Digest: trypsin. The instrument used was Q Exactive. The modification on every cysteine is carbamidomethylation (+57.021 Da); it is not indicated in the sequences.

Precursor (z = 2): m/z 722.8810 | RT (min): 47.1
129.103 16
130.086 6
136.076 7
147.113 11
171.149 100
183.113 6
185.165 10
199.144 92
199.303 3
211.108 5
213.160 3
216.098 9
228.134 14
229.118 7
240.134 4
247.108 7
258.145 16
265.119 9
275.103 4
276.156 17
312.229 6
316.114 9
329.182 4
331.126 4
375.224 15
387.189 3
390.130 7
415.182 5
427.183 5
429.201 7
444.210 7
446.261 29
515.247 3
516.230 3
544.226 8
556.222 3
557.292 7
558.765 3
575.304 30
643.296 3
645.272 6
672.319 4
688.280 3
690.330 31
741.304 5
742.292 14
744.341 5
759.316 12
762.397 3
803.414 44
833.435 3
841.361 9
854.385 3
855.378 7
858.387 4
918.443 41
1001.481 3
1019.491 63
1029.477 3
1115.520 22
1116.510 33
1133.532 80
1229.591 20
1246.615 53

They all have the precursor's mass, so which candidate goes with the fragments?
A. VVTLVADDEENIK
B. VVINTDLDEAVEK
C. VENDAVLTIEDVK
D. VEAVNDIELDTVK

B

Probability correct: 0.99
Peak annotations:
y1 +K	147.113
y2 +E	276.156
y3 +V	375.224
y4 +A	446.261
y5 +E	575.304
y6 +D	690.330
y7 +L	803.414
y8 +D	918.443
y9 +T	1019.491
y10 +N	1133.532
y11 +I	1246.615
b2 +VV	199.144
b3 +I	312.229
y1-H2O	129.103
y1-NH3	130.086
y2-H2O	258.145
y5-H2O	557.292
y6-H2O	672.319
y9-H2O	1001.481
y10-H2O	1115.520
y10-NH3	1116.510
y11-NH3	1229.591
a2	171.149
int. VI-CO	185.165
int. VI	213.160
int. NT	216.098
int. IN	228.134
int. DL	229.118
int. DEA	316.114
int. INT	329.182
int. NTD	331.126
int. DEAV	415.182
int. LDEA	429.201
int. INTD	444.210